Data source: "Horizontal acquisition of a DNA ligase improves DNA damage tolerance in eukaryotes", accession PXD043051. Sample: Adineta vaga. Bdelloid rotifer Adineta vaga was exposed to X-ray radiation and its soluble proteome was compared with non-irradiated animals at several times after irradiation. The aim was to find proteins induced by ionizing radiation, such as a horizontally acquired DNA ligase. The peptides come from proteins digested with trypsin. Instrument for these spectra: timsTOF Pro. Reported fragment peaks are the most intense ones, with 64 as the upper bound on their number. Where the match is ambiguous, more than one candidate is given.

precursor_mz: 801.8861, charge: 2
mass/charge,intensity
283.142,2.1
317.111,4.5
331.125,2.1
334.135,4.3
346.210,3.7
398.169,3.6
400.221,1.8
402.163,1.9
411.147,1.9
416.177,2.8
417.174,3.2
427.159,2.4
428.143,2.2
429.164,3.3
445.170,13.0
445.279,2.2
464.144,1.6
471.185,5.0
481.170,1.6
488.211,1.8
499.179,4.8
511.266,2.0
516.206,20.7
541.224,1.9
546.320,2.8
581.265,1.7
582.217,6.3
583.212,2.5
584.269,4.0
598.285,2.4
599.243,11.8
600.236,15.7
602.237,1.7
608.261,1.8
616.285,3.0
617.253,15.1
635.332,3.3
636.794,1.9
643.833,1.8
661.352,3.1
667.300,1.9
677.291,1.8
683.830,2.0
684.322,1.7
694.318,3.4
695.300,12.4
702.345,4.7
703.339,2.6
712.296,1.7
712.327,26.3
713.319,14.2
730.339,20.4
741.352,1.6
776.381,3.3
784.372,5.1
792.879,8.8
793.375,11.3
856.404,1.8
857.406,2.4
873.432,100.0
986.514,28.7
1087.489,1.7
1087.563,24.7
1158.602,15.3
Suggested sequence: NSDQATLPDDTVAQK
Chance of being right: 99%
Modified residues: none
Elemental formula: C65H107N19O28
Precursor error: +2.7 ppm
Bonds covered: 10 of 14
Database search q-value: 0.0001
Measured neutral mass: 1601.758 Da
Identified fragments: 317.11 (b3), 331.13 (internal-SDQ), 346.21 (y3), 400.22 (internal-TVAQ), 402.16 (internal-SDQA), 416.18 (internal-DQAT), 417.17 (a4), 427.16 (b4-H2O), 428.14 (b4-NH3), 429.16 (internal-PDDT), 445.17 (b4), 445.28 (y4), 488.21 (a5), 499.18 (b5-NH3), 516.21 (b5), 546.32 (y5), 599.24 (b6-H2O), 617.25 (b6), 643.83 (y12++), 661.35 (y6), 702.35 (a7), 712.33 (b7-H2O), 713.32 (b7-NH3), 730.34 (b7), 776.38 (y7), 792.88 (prec-H2O++), 793.38 (prec-NH3++), 856.40 (y8-NH3), 873.43 (y8), 986.51 (y9), 1087.56 (y10), 1158.60 (y11)